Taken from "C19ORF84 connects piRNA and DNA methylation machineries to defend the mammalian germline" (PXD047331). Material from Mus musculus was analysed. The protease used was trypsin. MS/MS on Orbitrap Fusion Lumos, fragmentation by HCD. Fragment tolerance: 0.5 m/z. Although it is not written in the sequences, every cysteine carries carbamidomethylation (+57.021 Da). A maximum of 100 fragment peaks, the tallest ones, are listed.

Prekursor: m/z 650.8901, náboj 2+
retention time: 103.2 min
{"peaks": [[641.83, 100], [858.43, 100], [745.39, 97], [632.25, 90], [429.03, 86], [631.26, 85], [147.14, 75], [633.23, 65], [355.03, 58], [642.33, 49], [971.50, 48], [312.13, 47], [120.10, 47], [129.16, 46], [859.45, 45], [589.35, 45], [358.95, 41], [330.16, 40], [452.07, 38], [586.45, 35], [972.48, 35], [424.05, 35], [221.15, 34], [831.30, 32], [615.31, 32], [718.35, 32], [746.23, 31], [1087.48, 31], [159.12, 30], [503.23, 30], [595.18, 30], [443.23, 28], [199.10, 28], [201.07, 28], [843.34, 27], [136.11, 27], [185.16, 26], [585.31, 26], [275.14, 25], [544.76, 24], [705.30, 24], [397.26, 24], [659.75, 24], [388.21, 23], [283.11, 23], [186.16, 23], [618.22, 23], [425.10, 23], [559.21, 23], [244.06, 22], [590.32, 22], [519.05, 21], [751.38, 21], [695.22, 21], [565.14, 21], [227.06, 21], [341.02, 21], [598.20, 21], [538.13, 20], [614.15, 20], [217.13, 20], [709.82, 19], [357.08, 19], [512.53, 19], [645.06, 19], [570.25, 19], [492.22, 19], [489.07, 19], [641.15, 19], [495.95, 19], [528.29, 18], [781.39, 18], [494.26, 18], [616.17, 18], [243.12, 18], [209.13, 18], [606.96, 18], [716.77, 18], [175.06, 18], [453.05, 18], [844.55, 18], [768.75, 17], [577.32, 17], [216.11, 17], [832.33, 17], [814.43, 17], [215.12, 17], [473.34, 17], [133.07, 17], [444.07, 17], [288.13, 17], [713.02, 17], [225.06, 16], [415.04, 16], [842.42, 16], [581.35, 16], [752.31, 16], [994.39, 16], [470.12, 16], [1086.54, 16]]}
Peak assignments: 641.83 (precursor-H2O++) | 858.43 (y(7)) | 745.39 (y(6)) | 632.25 (y(5)) | 147.14 (y(1)) | 971.50 (y(8)) | 312.13 (b(3)-H2O) | 859.45 (y(7) isotope) | 330.16 (b(3)) | 586.45 (y(10)++) | 972.48 (y(8) isotope) | 746.23 (y(6) isotope) | 503.23 (y(4)) | 443.23 (b(4)) | 199.10 (b(2)-H2O) | 275.14 (y(2)) | 388.21 (y(3)) | 217.13 (b(2))
Possible identities:
1. ESLLLLEDIKK	99%
Elemental formula: C59H105N13O19; Calculated monoisotopic mass: 1299.7650 Da; Backbone bonds with an ion: 10 of 10; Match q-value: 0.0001; Source protein: Mitochondrial ribonuclease P catalytic subunit (Prorp, Q8JZY4); Protein positions: 225-235; Organism: Mus musculus; Neutral mass: 1299.766 Da